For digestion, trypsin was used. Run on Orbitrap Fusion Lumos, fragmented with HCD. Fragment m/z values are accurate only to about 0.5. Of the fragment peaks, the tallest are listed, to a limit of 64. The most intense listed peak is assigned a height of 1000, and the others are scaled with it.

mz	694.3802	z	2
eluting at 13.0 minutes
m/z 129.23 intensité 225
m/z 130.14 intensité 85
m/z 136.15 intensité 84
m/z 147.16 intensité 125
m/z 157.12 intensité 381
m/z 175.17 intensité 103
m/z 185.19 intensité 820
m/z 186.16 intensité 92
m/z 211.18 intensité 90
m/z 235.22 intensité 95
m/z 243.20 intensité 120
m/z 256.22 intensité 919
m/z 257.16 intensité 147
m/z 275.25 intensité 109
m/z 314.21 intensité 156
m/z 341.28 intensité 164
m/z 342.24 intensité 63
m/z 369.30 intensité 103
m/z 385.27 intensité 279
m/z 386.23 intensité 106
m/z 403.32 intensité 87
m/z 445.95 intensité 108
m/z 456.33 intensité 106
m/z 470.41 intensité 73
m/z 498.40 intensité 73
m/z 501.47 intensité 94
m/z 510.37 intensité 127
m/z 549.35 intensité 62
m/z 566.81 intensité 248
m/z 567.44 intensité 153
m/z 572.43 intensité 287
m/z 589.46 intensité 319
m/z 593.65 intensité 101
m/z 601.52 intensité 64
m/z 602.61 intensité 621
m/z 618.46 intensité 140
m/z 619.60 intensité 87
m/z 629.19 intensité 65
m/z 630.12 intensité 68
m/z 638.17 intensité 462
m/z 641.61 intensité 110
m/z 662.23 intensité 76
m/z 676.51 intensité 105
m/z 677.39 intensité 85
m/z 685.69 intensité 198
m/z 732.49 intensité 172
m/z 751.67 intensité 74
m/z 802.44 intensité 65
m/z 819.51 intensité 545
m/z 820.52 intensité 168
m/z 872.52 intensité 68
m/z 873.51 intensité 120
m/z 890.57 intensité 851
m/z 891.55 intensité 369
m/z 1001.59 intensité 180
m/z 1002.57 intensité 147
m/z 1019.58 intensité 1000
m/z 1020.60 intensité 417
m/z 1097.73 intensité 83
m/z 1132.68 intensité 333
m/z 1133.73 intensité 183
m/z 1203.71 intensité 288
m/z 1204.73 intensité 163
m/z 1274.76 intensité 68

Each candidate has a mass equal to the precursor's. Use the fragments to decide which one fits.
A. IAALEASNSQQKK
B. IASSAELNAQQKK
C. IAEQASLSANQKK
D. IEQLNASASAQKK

Pick A, IAALEASNSQQKK.

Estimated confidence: 0.99
Interpreted peaks:
- y9, 1019.58
- b3, 256.22
- y8, 890.57
- b2, 185.19
- y11^2+, 602.61
- y7, 819.51
- y12^2+, 638.17
- y9 iso1, 1020.60
- a2, 157.12
- y8 iso1, 891.55
- y10, 1132.68
- y11, 1203.71
- y3-H2O, 385.27
- y10^2+, 566.81
- precursor-H2O^2+, 685.69
- y10 iso1, 1133.73
- y9-H2O, 1001.59
- y6, 732.49
- y7 iso1, 820.52
- a4, 341.28
- y11 iso1, 1204.73
- y5, 618.46
- y9^2+, 510.37
- y1, 147.16
- y8-NH3, 873.51
- y2, 275.25
- y8^2+, 445.95
- b4, 369.30
- y9-H2O^2+, 501.47
- y3, 403.32
- a5, 470.41
- b5, 498.40
- y8-H2O, 872.52
- y12, 1274.76
- y7-NH3, 802.44
- y5-NH3, 601.52